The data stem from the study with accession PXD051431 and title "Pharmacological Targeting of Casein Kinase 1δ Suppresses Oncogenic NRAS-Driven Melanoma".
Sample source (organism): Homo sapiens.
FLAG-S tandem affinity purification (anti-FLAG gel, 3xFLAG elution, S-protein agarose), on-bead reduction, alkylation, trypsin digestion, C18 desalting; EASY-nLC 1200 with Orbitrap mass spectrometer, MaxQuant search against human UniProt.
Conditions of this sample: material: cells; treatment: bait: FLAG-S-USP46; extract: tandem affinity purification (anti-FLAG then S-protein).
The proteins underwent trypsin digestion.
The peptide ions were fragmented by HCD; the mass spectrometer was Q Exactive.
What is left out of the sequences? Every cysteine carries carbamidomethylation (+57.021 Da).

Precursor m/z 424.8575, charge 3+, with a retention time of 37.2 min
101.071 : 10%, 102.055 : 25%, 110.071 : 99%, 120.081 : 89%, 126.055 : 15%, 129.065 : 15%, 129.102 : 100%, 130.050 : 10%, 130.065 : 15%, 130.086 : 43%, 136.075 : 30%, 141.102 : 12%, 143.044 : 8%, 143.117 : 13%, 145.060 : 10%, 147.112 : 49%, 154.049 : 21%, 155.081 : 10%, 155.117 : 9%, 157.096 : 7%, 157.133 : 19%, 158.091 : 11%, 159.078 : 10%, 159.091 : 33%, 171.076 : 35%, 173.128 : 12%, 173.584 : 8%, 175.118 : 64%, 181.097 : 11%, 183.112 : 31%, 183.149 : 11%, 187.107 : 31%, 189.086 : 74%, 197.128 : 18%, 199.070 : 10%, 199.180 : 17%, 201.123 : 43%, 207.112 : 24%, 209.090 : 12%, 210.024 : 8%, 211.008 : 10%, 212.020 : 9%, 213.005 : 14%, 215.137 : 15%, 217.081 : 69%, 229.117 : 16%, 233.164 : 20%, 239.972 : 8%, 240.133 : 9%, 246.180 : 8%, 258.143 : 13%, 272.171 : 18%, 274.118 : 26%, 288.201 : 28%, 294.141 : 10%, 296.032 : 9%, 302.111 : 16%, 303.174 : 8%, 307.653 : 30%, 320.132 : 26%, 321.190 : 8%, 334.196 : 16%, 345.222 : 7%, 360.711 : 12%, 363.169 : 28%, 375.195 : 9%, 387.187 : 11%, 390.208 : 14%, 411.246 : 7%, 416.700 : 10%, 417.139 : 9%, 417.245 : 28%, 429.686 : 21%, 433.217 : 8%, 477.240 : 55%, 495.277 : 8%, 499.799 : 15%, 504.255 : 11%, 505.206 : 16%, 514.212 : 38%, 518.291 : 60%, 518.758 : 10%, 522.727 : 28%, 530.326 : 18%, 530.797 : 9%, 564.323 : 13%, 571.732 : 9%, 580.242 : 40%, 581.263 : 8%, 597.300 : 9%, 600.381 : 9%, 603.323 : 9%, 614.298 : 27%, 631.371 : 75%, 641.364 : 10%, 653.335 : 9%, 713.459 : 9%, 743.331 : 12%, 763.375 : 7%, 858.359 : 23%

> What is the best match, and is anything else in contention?
#1 LDWDEHSSAGR [secure]

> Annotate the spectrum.
imm(E) 102.055 | imm(H) 110.071 | y1-NH3 158.091 | imm(W) 159.091 | y1 175.118 | a2 201.123 | b2 229.117 | y3 303.174 | y6++ 307.653 | y7-H2O++ 363.169 | y4 390.208 | DWD internal 417.139 | y8++ 429.686 | y5 477.240 | y9-NH3++ 514.212 | y9++ 522.727 | y10-NH3++ 571.732 | y10++ 580.242 | y6 614.298 | y8 858.359

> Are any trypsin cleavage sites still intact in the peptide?
Missed cleavages: none.

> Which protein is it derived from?
Dual specificity protein kinase CLK1 (CLK1, P49759), residues 417 to 427; number of other genes with the same peptide: 1.

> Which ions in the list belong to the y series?
y1, y3, y4, y5, y6, y8, y9 and y10.